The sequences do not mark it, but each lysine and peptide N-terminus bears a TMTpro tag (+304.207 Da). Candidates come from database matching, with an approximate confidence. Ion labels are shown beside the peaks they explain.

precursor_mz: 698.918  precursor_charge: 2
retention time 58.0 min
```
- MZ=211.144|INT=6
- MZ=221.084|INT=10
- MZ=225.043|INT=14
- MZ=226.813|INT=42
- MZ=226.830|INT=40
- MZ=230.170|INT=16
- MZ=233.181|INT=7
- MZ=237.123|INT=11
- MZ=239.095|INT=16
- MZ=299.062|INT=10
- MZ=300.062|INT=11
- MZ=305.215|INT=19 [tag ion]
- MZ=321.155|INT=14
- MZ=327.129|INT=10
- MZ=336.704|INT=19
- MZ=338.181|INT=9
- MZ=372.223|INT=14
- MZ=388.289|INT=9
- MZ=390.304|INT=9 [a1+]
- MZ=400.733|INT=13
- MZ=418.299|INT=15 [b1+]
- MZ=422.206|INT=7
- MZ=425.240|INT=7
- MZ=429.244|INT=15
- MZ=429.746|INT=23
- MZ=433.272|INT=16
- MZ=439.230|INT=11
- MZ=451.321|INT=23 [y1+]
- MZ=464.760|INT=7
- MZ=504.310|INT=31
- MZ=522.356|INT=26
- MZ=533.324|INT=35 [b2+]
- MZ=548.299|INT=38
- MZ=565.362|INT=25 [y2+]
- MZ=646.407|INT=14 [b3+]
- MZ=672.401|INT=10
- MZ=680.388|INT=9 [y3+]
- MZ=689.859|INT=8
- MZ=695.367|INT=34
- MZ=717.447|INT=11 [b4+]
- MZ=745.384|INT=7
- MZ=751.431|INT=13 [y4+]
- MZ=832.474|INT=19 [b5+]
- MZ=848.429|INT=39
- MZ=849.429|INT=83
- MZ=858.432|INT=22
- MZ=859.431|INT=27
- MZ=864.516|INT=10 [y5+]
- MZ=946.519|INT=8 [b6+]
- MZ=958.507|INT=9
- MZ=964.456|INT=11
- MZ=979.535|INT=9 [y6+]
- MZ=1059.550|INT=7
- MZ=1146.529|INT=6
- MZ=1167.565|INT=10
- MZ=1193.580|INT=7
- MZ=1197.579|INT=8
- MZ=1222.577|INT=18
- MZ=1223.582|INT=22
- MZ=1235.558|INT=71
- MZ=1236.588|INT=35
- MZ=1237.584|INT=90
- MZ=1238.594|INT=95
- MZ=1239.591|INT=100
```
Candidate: IDIADNK
Probability: 0.90
Formula: C49[13C]14H107N11[15N]4O19; Bond coverage: 6 of 6; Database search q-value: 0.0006; Measured neutral mass: 1395.821 Da
Probable second peptide in the scan: QDFYVTYR (2+, m/z 698.36): y2+ 338.181, y3+ 439.230, b2+ 548.299, b3+ 695.367, y6+ 848.429, b4+ 858.432

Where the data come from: The sample was digested using trypsin. Instrument | Orbitrap Fusion Lumos.